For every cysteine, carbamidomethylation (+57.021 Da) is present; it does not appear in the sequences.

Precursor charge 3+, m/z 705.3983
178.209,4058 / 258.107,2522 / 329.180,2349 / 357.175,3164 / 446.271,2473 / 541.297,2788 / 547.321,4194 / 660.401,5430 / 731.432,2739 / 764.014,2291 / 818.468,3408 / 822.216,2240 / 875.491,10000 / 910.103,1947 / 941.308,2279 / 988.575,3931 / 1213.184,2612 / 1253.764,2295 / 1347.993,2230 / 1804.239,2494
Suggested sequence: ADAVIAIAGSSGLIGSALTSALR (prob. 0.90)
Modified residues: none | Elemental formula: C91H160N26O31 | Calculated mass: 2113.1743 Da | Error: -0.6 ppm | Matched intensity: 66% | Bonds covered: 10 of 22 | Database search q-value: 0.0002
Peaks accounted for:
178.209,4058 none / 258.107,2522 b3 / 329.180,2349 a4 / 357.175,3164 b4 / 446.271,2473 y4 / 541.297,2788 b6 / 547.321,4194 y5 / 660.401,5430 y6 / 731.432,2739 y7 / 764.014,2291 none / 818.468,3408 y8 / 822.216,2240 none / 875.491,10000 y9 / 910.103,1947 none / 941.308,2279 none / 988.575,3931 y10 / 1213.184,2612 none / 1253.764,2295 none / 1347.993,2230 none / 1804.239,2494 none

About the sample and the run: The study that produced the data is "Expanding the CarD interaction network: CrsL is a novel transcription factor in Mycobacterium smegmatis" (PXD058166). The origin of the sample is Mycolicibacterium smegmatis. Conditions of this sample: material: cells; genotype: wild type (untagged); time: stationary phase (24 h); medium: Middlebrook 7H9 with 0.2% glycerol and 0.05% Tween 80; extract: anti-FLAG immunoprecipitation eluate. Protease: trypsin. Acquisition: HCD on Orbitrap Fusion Lumos.